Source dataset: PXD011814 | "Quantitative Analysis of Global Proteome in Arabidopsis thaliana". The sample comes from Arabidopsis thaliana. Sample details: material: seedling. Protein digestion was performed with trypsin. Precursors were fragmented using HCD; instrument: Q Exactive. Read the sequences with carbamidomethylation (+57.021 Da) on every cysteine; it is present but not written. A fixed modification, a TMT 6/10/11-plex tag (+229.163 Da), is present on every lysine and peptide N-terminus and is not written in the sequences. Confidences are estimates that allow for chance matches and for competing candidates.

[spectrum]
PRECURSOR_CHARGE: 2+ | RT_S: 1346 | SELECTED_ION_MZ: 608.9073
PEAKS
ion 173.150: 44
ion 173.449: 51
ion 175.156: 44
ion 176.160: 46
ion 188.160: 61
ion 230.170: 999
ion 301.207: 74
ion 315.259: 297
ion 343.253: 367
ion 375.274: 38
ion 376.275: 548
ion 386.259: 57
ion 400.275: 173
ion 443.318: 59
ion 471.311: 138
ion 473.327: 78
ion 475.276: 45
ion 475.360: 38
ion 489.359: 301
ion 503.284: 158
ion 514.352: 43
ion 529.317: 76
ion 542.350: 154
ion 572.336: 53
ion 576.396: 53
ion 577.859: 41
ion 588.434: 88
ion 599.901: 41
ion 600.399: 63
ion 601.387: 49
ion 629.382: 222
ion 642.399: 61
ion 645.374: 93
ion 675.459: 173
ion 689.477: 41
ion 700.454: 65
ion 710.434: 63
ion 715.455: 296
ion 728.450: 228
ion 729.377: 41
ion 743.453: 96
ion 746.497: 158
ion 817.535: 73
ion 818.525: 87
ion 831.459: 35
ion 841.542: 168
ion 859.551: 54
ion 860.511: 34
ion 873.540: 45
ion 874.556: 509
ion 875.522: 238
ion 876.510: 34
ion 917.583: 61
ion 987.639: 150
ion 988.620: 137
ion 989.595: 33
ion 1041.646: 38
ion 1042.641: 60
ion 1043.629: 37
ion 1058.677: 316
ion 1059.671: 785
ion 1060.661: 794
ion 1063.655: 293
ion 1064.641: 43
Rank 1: IGAASVIK (0.99)
Modified residues: only the fixed ones | Chemical formula: C50[13C]8H103N11[15N]2O14 | Theoretical neutral mass: 1215.7957 Da | Mass error: +3.6 ppm | Share of listed intensity explained: 47% | Bond coverage: 7 of 7 | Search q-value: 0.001 | Observed mass: 1215.800 Da
Ion assignments: 230.170 = tag ion, 315.259 = a1+, 343.253 = b1+, 376.275 = y1+, 400.275 = b2+, 443.318 = a3+, 471.311 = b3+, 489.359 = y2+, 514.352 = a4+, 542.350 = b4+, 599.901 = parent-H2O++, 601.387 = a5+, 629.382 = b5+, 675.459 = y4+, 700.454 = a6+, 710.434 = b6-H2O+, 728.450 = b6+, 746.497 = y5+, 817.535 = y6+, 874.556 = y7+